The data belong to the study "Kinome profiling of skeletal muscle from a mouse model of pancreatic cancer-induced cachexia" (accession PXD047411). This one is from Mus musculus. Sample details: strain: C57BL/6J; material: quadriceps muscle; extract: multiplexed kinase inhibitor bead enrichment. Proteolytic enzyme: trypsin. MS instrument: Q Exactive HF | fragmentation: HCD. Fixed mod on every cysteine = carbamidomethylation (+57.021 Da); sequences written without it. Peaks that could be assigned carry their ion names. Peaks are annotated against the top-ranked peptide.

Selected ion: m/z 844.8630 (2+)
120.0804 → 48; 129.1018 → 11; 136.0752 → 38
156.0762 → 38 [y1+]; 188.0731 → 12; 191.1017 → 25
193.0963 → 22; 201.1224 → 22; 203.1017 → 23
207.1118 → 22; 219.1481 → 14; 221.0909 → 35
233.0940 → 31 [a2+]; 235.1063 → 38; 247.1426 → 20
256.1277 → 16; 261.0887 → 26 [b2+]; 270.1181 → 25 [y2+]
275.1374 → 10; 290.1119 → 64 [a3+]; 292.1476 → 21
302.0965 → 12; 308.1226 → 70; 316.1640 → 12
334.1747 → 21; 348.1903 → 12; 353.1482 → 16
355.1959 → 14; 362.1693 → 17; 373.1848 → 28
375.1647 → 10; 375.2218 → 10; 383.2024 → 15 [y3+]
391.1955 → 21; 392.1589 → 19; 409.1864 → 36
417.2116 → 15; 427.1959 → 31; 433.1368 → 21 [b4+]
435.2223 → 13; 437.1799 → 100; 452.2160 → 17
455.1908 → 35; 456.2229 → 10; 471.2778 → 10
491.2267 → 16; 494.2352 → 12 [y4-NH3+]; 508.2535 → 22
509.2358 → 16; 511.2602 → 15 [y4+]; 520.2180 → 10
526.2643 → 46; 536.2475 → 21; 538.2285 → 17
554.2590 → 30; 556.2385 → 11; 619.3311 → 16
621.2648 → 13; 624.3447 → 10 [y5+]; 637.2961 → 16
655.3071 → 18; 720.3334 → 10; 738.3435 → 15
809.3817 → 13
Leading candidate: MEGDLNEM[Oxidation]EIQLNH
Match probability: 0.95
Theoretical neutral mass: 1687.7182 Da | Error: -4.0 ppm | Intensity explained: 18% | Backbone bonds with an ion: 7 of 13 | Measured neutral mass: 1687.711 Da